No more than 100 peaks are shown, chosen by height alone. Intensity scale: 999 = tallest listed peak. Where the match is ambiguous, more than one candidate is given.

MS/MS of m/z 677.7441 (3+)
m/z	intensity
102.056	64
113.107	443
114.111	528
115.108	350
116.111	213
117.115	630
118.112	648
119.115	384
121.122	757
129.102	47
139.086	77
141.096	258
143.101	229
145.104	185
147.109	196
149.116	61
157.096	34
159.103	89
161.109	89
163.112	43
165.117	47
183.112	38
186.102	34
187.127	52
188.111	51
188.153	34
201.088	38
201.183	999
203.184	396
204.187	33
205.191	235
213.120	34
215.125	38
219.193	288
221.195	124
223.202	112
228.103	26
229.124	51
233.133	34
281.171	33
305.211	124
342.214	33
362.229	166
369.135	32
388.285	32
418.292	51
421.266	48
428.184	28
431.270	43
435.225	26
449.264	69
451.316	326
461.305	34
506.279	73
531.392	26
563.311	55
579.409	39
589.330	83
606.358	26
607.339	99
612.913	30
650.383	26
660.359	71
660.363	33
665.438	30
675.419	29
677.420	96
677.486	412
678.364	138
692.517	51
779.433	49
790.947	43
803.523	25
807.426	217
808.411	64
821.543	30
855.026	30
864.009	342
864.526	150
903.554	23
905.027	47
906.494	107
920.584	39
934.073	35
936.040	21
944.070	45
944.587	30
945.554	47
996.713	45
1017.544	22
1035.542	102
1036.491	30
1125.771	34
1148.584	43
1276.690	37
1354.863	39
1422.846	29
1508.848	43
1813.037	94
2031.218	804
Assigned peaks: p = 2031.218; reporter = 121.122; reporter = 118.112; reporter = 117.115; reporter = 114.111; reporter = 113.107; reporter = 119.115; reporter = 115.108; y1 = 451.316; b6 = 807.426; reporter = 116.111; b1 = 362.229; b7 = 906.494; b8 = 1035.542; b4 = 607.339; b4-H2O = 589.330; b3 = 506.279; b2 = 449.264; Imm-E = 102.056; a2 = 421.266; y3 = 996.713; b10++ = 790.947; y4 = 1125.771; b5-H2O = 660.363; y5++ = 612.913
Rank 1: (itraq8)-GSGTAEVELK(itraq8)K(itraq8)
Posterior probability: 0.99
Chemical formula: C68[13C]21H155N22[15N]3O27
Error: -1.7 ppm
Matched intensity: 48%
Cleavages seen: 8 of 10
Protein: Pyruvate kinase PKM (PKM, P14618)
Protein positions: 126-136
Observed mass: 2030.210 Da
Order not fixed by the main ion series: A5-E6, L9-K10

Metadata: Organism(s): Homo sapiens. Sample conditions: strain: Calu-3; material: cells. The sample was digested using trypsin. Acquired on TripleTOF 5600.